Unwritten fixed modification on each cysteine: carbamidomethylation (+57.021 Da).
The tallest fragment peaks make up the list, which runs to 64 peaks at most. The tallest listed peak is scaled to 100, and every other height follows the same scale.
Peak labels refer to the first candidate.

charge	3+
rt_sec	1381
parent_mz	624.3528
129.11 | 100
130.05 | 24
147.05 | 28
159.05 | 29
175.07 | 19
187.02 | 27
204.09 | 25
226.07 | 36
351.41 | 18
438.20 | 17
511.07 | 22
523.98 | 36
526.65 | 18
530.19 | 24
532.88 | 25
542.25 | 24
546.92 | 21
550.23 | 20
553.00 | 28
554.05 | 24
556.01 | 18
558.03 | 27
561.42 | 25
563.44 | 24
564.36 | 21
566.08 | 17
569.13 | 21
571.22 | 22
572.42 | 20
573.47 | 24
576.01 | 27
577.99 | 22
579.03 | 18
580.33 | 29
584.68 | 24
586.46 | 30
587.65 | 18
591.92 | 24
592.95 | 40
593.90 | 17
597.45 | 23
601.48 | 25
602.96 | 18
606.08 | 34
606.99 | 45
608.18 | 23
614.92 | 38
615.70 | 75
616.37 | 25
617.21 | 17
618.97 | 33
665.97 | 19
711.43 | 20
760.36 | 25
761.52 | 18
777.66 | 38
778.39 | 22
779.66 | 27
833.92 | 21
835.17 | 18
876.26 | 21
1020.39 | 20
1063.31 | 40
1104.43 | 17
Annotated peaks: y1 147.05 | y2 204.09 | y4(2+) 226.07 | y5 563.44 | y7 778.39 | y10 1104.43 | y10(2+) 553.00 | y14(2+) 777.66 | b3(2+) 159.05 | b5 542.25 | b13(2+) 711.43 | y1-18 129.11 | y2-17 187.02
Possible identities:
#1 TSKPKPKPDNNTLVFGK (near certain)
Precursor mass error: +2.8 ppm | Explained intensity: 25% | Backbone bonds with an ion: 8 of 16 | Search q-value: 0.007 | Protein: Branched-chain-amino-acid aminotransferase (A0A913Y091) | Order not fixed by the main ion series: T1-K3, P4-K5, P6-K7, P8-N10, N11-T12, V14-F15

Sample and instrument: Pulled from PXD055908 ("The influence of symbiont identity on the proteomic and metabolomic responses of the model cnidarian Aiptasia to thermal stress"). Organism of origin: Exaiptasia diaphana. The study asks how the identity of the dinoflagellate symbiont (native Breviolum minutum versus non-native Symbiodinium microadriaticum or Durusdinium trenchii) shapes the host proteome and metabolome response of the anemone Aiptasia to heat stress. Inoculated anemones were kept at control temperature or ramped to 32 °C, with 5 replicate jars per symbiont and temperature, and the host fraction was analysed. Protein cleavage by trypsin. Mass spectrometer Orbitrap Fusion Lumos, fragmentation HCD. Expect fragment mass errors of up to 0.5 m/z.